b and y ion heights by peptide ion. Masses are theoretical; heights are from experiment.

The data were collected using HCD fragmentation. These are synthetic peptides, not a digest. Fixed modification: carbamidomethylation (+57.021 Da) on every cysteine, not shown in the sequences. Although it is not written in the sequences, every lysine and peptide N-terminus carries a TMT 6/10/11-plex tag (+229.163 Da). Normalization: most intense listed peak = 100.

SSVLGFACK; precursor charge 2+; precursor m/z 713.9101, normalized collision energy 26
pic 317.20 / 24 <b1+>
pic 376.28 / 27 <y1+>
pic 404.23 / 22 <b2+>
pic 503.30 / 57 <b3+>
pic 536.31 / 35 <y2+>
pic 607.34 / 43 <y3+>
pic 616.39 / 73 <b4+>
pic 673.41 / 27 <b5+>
pic 754.41 / 24 <y4+>
pic 811.43 / 100 <y5+>
pic 820.48 / 32 <b6+>
pic 891.51 / 22 <b7+>
pic 924.52 / 63 <y6+>
pic 1023.59 / 19 <y7+>
pic 1051.54 / 15 <b8+>
pic 1110.62 / 30 <y8+>

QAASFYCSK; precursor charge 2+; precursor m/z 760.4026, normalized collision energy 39
pic 358.23 / 100 <b1+>
pic 376.28 / 32 <y1+>
pic 429.27 / 58 <b2+>
pic 463.31 / 31 <y2+>
pic 500.30 / 37 <b3+>
pic 587.34 / 29 <b4+>
pic 623.34 / 31 <y3+>
pic 734.40 / 18 <b5+>
pic 786.40 / 20 <y4+>
pic 897.47 / 11 <b6+>
pic 933.47 / 11 <y5+>
pic 1020.50 / 14 <y6+>
pic 1057.50 / 5 <b7+>
pic 1091.54 / 11 <y7+>
pic 1144.53 / 2 <b8+>
pic 1162.58 / 16 <y8+>

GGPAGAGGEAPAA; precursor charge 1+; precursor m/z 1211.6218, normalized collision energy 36
pic 258.14 / 16 <y3+>
pic 287.19 / 15 <b1+>
pic 329.18 / 3 <y4+>
pic 344.21 / 30 <b2+>
pic 441.27 / 7 <b3+>
pic 512.30 / 34 <b4+>
pic 569.32 / 50 <b5+>
pic 640.36 / 34 <b6+>
pic 697.38 / 22 <b7+>
pic 754.40 / 30 <b8+>
pic 868.42 / 1 <y11+>
pic 883.45 / 100 <b9+>
pic 925.44 / 1 <y12+>
pic 954.48 / 37 <b10+>
pic 1051.54 / 3 <b11+>
pic 1122.57 / 4 <b12+>